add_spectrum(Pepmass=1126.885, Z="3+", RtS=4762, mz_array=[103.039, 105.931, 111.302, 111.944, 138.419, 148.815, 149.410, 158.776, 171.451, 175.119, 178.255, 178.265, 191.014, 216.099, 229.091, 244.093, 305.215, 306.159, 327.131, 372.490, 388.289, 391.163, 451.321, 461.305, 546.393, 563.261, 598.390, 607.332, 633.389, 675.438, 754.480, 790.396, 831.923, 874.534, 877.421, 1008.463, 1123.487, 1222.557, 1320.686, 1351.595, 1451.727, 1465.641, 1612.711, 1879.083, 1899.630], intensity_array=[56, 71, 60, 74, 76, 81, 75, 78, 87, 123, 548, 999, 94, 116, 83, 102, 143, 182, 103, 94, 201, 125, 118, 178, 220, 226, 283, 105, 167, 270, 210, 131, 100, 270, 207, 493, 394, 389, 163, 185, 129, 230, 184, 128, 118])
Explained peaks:
- 175.119: y1 +R
- 306.159: y2 +M
- 563.261: y4 +QE
- 790.396: y6 +NI
- 877.421: y7 +S
- 1008.463: y8 +M
- 1123.487: y9 +D
- 1222.557: y10 +V
- 1351.595: y11 +E
- 1465.641: y12 +N
- 1612.711: y13 +F
- 546.393: b2 +LK(tmtpro)
- 675.438: b3 +E
- 874.534: b5 +AQ
- 1320.686: b9
- 1451.727: b10 +M
- 216.099: int NT
- 244.093: int NE
- 391.163: int FNE
- 633.389: int K(tmtpro)EA
- 305.215: cleaved tag
First choice: LK(tmtpro)EAQNTC(cam)AMLTTFNEVDMSNIQEMR
Estimated probability: 90%
Modified residues: a TMTpro tag on K2 and carbamidomethylation on C8
Elemental formula: C134[13C]7H233N37[15N]2O48S4
Bond coverage: 16 of 25
Measured neutral mass: 3377.633 Da
Residues the ladder does not order: L1-K2, A4-Q5, N6-A9, L11-T13, N21-I22, Q23-E24

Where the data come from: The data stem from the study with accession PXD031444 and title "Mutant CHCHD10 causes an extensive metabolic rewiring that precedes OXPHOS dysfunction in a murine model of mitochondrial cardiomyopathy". Origin (species): Mus musculus. Digest: trypsin. Mass spectrometer: Orbitrap Fusion Lumos. Fragmentation method: HCD.